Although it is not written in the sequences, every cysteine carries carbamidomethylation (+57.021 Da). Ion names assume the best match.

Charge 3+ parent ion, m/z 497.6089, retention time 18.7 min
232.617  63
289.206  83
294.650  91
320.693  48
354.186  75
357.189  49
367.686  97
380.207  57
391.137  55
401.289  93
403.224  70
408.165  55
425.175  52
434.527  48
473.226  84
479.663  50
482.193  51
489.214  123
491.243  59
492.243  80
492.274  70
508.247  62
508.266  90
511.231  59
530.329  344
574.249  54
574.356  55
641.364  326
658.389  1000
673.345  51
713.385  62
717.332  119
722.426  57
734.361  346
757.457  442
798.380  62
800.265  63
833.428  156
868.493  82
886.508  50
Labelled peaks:
294.650,b5-NH3^2
320.693,y5-H2O^2
367.686,b6^2
380.207,b3
401.289,y3
491.243,b4-NH3
492.274,y8^2
508.266,b4
530.329,y4
641.364,y5-NH3
658.389,y5
673.345,y11-NH3^2
717.332,b6-NH3
734.361,b6
757.457,y6
833.428,b7
868.493,y7-H2O
886.508,y7
Possible peptides:
1. KHNQPEVQEIIR | 99%
Modified residues: none
Theoretical neutral mass: 1489.8001 Da
Error: +3.2 ppm
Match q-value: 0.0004
Precursor neutral mass: 1489.805 Da
Cleavage: one end was not made by the enzyme
Residues whose order the peaks leave open: K1-N3, I10-R12

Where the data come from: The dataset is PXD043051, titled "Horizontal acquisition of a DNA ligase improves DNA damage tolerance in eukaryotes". The biological source of the sample is Adineta vaga. Conditions of this sample: material: whole animal soluble protein extract. The proteins underwent trypsin digestion. Note that the instrument was timsTOF Pro.